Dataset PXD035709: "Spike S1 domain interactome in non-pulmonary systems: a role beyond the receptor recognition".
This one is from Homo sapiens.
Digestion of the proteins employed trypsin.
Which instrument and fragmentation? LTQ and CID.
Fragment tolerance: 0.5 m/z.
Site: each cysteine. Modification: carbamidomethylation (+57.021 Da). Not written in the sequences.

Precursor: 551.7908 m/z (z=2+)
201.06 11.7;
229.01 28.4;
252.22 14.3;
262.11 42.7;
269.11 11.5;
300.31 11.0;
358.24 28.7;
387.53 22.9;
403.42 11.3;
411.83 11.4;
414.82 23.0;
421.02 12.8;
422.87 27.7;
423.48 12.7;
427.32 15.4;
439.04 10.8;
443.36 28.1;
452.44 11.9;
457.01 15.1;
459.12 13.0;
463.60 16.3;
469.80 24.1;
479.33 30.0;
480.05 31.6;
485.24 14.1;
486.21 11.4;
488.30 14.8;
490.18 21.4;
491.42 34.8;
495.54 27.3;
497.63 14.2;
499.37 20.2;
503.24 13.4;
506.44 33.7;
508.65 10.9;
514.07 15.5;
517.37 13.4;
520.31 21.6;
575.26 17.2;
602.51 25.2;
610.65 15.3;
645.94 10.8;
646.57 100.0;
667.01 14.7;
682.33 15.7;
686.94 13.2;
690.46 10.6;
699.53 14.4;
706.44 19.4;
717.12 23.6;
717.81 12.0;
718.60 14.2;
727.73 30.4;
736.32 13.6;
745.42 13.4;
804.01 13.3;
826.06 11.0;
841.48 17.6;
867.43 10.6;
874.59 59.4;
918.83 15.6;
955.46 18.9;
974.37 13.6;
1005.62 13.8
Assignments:
387.53 y3
646.57 y6
745.42 y7
874.59 y8
358.24 b3
Suggested sequence: VEEVDGSLVR
Estimated probability: 90%
PTMs: none
Molecular formula: C46H79N13O18
Calculated monoisotopic mass: 1101.5666 Da
Error: +0.4 ppm
Backbone bonds with an ion: 4 of 9
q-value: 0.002
Source protein: Histone-lysine N-methyltransferase SETDB1 (SETDB1, Q15047)
Organism: Homo sapiens
Residues the ladder does not order: V1-E2, D5-S7, L8-R10